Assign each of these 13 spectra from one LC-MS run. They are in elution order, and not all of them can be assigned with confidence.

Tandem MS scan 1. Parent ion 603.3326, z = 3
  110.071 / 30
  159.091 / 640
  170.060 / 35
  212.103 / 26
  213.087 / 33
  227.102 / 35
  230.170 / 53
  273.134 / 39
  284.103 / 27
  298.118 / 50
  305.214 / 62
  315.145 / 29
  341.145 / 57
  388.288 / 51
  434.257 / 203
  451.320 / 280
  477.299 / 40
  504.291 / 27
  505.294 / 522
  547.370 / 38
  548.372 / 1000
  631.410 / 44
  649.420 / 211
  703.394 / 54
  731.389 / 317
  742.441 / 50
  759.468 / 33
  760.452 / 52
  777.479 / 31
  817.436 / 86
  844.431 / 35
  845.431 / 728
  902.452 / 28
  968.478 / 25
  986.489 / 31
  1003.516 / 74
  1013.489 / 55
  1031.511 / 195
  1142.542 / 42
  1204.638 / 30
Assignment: (tmtpro)-EAPENWQTPK(tmtpro)
Chance of being right: 99%
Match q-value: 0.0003
Organism: Rattus norvegicus
Fragment annotation:
451.320	y1
548.372	y2
649.420	y3
777.479	y4
434.257	b1
505.294	b2
731.389	b4
845.431	b5
1031.511	b6
631.410	y3-18
759.468	y4-18
760.452	y4-17
1142.542	b7-17
477.299	a2
703.394	a4
817.436	a5
1003.516	a6
227.102	int. PE
315.145	int. WQ
341.145	int. PEN
159.091	Imm-W
305.214	cleaved tag

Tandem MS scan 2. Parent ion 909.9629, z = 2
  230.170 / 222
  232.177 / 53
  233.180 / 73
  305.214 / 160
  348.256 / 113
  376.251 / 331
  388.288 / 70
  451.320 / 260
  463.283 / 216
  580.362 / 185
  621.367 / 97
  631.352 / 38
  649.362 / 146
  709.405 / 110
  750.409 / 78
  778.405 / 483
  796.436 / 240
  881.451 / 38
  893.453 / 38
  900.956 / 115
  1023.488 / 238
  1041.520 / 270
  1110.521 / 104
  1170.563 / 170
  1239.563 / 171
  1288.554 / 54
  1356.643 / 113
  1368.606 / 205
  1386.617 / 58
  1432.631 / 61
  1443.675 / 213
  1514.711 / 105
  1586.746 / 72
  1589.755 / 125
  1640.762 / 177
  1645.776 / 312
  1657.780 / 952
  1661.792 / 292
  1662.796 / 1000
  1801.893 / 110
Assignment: (tmtpro)-ASWEMNSEEK(tmtpro)
Chance of being right: 99%
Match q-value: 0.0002
Organism: Rattus norvegicus
Fragment annotation:
451.320	y1
580.362	y2
709.405	y3
796.436	y4
1041.520	y6
1170.563	y7
1356.643	y8
1443.675	y9
376.251	b1
463.283	b2
649.362	b3
778.405	b4
1023.488	b6
1110.521	b7
1239.563	b8
1368.606	b9
893.453	y5-17
631.352	b3-18
348.256	a1
621.367	a3
750.409	a4
900.956	precursor-18^2
305.214	cleaved tag

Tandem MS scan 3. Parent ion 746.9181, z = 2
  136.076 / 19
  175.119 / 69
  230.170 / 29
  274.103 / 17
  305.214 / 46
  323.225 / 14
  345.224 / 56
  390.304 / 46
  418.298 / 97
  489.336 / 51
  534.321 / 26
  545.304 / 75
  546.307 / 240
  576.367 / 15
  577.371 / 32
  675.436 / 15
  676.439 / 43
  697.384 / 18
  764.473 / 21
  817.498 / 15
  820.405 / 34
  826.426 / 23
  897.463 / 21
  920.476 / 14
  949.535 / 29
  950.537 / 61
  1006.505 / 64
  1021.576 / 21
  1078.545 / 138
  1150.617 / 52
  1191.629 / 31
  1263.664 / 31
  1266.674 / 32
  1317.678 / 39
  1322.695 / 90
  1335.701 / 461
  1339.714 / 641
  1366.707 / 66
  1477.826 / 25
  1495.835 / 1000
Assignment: (tmtpro)-LASVSADAEVAR
Chance of being right: 90%
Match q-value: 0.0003
Organism: Rattus norvegicus
Fragment annotation:
175.119	y1
345.224	y3
545.304	y5
418.298	b1
489.336	b2
576.367	b3
675.436	b4
390.304	a1
305.214	cleaved tag

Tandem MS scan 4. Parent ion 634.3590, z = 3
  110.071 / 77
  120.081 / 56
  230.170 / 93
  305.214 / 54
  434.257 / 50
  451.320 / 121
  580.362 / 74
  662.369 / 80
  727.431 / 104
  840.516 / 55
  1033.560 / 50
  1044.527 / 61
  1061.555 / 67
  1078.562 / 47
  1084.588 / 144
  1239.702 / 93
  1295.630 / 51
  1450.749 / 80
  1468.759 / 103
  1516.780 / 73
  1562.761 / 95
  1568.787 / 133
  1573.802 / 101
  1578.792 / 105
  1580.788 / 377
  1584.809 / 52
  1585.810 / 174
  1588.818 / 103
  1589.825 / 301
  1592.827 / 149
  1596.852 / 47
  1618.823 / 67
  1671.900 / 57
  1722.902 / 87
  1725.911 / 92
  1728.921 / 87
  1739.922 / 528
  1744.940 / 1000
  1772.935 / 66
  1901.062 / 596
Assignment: (tmtpro)-ELDRNELFEK(tmtpro)
Chance of being right: 90%
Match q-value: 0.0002
Organism: Rattus norvegicus
Fragment annotation:
451.320	y1
580.362	y2
727.431	y3
840.516	y4
1239.702	y7
434.257	b1
662.369	b3
1061.555	b6
1450.749	b9
1044.527	b6-17
1033.560	a6
1901.062	precursor
120.081	Imm-F
305.214	cleaved tag

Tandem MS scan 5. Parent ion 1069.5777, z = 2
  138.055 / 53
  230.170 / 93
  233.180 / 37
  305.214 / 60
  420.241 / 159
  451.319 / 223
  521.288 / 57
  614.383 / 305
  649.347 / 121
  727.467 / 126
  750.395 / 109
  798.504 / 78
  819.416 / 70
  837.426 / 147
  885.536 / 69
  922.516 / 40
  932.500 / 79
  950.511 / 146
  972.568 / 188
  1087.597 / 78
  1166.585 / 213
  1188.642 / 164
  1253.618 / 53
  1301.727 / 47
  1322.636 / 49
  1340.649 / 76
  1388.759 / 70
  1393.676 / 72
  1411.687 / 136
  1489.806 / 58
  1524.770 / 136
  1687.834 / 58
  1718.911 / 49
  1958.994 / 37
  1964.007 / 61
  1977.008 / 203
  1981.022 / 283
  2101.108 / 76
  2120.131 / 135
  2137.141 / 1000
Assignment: (tmtpro)-DTQTSITDSSAIYK(tmtpro)
Chance of being right: 99%
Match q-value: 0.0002
Fragment annotation:
451.319	y1
614.383	y2
727.467	y3
798.504	y4
885.536	y5
972.568	y6
1087.597	y7
1188.642	y8
1301.727	y9
1388.759	y10
1489.806	y11
1718.911	y13
420.241	b1
521.288	b2
649.347	b3
750.395	b4
837.426	b5
950.511	b6
1166.585	b8
1253.618	b9
1340.649	b10
1411.687	b11
1524.770	b12
1687.834	b13
819.416	b5-18
932.500	b6-18
1322.636	b10-18
1393.676	b11-18
922.516	a6
305.214	cleaved tag

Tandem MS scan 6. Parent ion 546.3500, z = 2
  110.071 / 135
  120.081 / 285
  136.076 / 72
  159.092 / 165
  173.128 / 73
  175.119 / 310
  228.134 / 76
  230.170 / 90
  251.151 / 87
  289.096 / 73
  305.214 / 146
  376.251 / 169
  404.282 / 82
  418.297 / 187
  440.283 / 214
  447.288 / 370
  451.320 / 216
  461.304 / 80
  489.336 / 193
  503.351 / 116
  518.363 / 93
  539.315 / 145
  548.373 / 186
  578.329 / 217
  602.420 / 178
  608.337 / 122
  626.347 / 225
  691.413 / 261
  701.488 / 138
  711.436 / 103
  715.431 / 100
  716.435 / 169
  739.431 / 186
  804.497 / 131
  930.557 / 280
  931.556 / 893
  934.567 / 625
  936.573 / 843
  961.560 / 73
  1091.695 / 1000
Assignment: (tmtpro)-AMAILLR
Chance of being right: 70%
Other candidates: (tmtpro)-MAALLLR (prob. 15%)
More than one peptide fits the precursor and some of the fragments.
Fragment annotation for the leading candidate:
175.119	y1
376.251	b1
578.329	b3
691.413	b4
804.497	b5
1091.695	precursor
305.214	cleaved tag

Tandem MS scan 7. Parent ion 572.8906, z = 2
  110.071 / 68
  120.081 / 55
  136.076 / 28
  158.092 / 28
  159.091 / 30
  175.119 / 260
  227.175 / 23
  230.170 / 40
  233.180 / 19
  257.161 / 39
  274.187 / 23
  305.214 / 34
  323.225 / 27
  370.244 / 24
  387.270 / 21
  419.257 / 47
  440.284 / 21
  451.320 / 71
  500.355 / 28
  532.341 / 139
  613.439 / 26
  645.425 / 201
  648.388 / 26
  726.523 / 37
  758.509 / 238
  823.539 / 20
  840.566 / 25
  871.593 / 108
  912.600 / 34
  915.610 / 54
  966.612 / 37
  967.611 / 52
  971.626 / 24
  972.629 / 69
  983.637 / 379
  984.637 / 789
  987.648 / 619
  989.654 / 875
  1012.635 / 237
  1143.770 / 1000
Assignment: (tmtpro)-NLILLVR
Chance of being right: 99%
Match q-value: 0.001
Fragment annotation:
175.119	y1
274.187	y2
387.270	y3
500.355	y4
613.439	y5
726.523	y6
419.257	b1
532.341	b2
645.425	b3
758.509	b4
871.593	b5
158.092	y1-17
257.161	y2-17
370.244	y3-17
305.214	cleaved tag

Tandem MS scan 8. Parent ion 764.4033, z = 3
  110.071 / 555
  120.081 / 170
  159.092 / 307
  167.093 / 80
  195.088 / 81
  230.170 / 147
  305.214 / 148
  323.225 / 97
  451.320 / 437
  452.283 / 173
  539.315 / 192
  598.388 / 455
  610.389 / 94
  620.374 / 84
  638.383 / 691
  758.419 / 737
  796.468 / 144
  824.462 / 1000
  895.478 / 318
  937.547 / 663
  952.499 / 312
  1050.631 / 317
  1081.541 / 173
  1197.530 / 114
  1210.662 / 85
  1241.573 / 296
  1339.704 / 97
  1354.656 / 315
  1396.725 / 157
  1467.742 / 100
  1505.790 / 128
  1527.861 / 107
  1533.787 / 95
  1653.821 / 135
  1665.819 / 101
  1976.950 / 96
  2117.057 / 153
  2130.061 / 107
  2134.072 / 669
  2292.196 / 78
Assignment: (tmtpro)-FSVWILC(cam)EGHC(cam)FK(tmtpro)
Chance of being right: 99%
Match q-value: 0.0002
Fragment annotation:
451.320	y1
598.388	y2
758.419	y3
895.478	y4
952.499	y5
1081.541	y6
1241.573	y7
1354.656	y8
1467.742	y9
1653.821	y10
452.283	b1
539.315	b2
638.383	b3
824.462	b4
937.547	b5
1050.631	b6
1210.662	b7
1339.704	b8
1396.725	b9
1533.787	b10
620.374	b3-18
610.389	a3
796.468	a4
1505.790	a10
167.093	int. GH-28
195.088	int. GH
110.071	Imm-H
120.081	Imm-F
159.092	Imm-W
305.214	cleaved tag

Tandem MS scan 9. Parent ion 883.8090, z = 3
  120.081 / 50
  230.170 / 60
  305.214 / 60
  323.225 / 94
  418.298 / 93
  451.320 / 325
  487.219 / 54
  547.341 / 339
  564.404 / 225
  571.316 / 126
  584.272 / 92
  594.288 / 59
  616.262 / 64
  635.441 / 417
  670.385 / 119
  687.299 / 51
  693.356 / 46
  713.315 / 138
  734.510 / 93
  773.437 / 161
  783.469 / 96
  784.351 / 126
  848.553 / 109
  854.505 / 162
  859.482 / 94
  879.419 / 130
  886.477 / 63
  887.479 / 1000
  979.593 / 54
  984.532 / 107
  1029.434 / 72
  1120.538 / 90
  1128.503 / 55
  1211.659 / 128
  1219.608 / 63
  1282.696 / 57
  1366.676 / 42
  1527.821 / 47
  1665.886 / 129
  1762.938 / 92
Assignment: (tmtpro)-LEPENPPPYEEAMNVALK(tmtpro)
Chance of being right: 99%
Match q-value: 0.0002
Organism: Rattus norvegicus
Fragment annotation:
451.320	y1
564.404	y2
635.441	y3
734.510	y4
848.553	y5
979.593	y6
1665.886	y12
1762.938	y13
418.298	b1
547.341	b2
773.437	b4
887.479	b5
984.532	b6
859.482	a5
487.219	int. PPYE
584.272	int. PPPYE
616.262	int. PPYEE
687.299	int. PPYEEA
713.315	int. PPPYEE
305.214	cleaved tag
Further peaks fit a co-eluting peptide: (tmtpro)-EHVIAIEDAFVNSQEWTLSR, 3+, precursor 883.46. Ions: b2 571.316, b3 670.385, b4 783.469, b5 854.505, y9 1120.538, b8 1211.659, y10 1219.608, b9 1282.696, y11 1366.676

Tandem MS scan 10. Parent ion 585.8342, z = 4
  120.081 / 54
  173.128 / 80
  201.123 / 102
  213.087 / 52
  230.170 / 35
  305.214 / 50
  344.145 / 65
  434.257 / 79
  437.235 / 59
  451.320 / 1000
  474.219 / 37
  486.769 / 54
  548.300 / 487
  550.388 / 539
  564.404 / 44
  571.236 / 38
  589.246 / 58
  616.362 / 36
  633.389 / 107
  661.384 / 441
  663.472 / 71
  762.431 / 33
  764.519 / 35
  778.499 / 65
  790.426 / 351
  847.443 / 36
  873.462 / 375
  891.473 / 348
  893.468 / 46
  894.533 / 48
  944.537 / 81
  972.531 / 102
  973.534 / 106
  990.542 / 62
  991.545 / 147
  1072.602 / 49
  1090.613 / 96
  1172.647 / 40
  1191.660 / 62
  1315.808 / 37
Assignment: (tmtpro)-ENIETVVTGSLDDLVK(tmtpro)
Chance of being right: 99%
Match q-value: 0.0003
Organism: Rattus norvegicus
Fragment annotation:
451.320	y1
550.388	y2
663.472	y3
778.499	y4
434.257	b1
548.300	b2
661.384	b3
790.426	b4
891.473	b5
990.542	b6
873.462	b5-18
972.531	b6-18
1172.647	b8-18
633.389	a3
762.431	a4
173.128	int. TV-28
201.123	int. TV
344.145	int. LDD
305.214	cleaved tag
973.534	b6-18+i

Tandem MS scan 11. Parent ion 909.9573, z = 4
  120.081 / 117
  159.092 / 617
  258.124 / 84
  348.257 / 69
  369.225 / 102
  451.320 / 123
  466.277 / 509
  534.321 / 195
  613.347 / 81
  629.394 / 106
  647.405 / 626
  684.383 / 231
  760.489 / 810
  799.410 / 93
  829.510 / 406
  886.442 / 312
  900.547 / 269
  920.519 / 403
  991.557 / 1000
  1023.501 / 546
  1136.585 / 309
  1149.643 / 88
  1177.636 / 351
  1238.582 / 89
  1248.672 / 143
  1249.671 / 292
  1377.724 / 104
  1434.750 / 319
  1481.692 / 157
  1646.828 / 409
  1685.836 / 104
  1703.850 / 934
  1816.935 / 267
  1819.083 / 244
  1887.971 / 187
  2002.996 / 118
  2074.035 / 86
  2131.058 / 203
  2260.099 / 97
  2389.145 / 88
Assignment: (tmtpro)-GATLIC(cam)AWAEEGADALGPDGQLLHSDAFPPPR
Chance of being right: 99%
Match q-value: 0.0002
Fragment annotation:
369.225	y3
466.277	y4
613.347	y5
684.383	y6
799.410	y7
886.442	y8
1023.501	y9
1136.585	y10
1249.671	y11
1434.750	y13
1646.828	y15
1703.850	y16
1816.935	y17
1887.971	y18
2002.996	y19
2074.035	y20
2131.058	y21
2389.145	y23
534.321	b3
647.405	b4
760.489	b5
920.519	b6
991.557	b7
1177.636	b8
1248.672	b9
1377.724	b10
2260.099	b20
1685.836	y16-18
629.394	b4-18
1149.643	a8
258.124	int. AW
120.081	Imm-F
159.092	Imm-W

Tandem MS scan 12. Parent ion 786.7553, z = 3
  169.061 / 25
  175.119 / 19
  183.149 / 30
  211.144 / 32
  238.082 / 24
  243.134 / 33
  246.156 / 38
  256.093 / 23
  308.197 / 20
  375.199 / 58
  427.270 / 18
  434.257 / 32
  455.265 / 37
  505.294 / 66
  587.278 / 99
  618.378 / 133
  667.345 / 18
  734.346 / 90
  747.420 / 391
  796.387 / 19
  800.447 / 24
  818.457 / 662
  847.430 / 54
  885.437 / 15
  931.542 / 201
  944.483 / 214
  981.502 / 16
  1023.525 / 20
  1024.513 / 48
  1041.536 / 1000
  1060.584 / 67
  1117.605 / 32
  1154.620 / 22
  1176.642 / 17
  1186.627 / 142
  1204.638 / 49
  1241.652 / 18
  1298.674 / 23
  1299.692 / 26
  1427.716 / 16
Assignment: (tmtpro)-EALEALEGSLPPLFPDEAR
Chance of being right: 99%
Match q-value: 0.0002
Organism: Rattus norvegicus
Fragment annotation:
175.119	y1
246.156	y2
375.199	y3
587.278	y5
734.346	y6
847.430	y7
944.483	y8
1041.536	y9
1154.620	y10
1241.652	y11
1298.674	y12
1427.716	y13
434.257	b1
505.294	b2
618.378	b3
747.420	b4
818.457	b5
931.542	b6
1060.584	b7
1117.605	b8
1204.638	b9
1023.525	y9-18
1024.513	y9-17
800.447	b5-18
1186.627	b9-18
1176.642	a9
183.149	int. LP-28
211.144	int. LP
243.134	int. LE
308.197	int. LPP
455.265	int. PPLF
667.345	int. PPLFPD

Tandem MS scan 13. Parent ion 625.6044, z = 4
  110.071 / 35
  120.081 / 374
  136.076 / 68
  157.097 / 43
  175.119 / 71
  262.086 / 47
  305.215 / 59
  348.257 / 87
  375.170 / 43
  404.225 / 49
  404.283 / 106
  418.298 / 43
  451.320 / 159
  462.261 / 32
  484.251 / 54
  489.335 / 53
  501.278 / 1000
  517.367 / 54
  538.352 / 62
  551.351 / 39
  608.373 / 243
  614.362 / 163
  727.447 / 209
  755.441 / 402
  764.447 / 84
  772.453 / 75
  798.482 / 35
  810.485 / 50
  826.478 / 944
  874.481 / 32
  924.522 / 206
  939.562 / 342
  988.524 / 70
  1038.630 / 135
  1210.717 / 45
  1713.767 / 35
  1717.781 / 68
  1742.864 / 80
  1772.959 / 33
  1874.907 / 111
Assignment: (tmtpro)-VFGFAIVATSTLNM(ox)LIPSAAR
Chance of being right: 99%
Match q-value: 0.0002
Organism: Rattus norvegicus
Fragment annotation:
175.119	y1
404.225	y4
501.278	y5
614.362	y6
727.447	y7
874.481	y8
988.524	y9
404.283	b1
551.351	b2
608.373	b3
755.441	b4
826.478	b5
939.562	b6
1038.630	b7
1210.717	b9
1772.959	b14
484.251	y5-17
810.485	y8-64
924.522	y9-64
798.482	a5
262.086	int. NM(ox)
375.170	int. LNM(ox)
120.081	Imm-F
305.215	cleaved tag

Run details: The sample was taken from Rattus norvegicus. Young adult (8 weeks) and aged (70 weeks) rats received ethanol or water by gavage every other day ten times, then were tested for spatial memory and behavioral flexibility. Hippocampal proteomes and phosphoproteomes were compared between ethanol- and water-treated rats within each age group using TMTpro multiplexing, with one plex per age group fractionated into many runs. Experimental condition: material: hippocampus; time: young adult (8 weeks old at start); tmt mix: ethanol gavage and water gavage rats; fraction: 21. Protein digestion was performed with trypsin. Measurements were performed with Q Exactive HF as the instrument.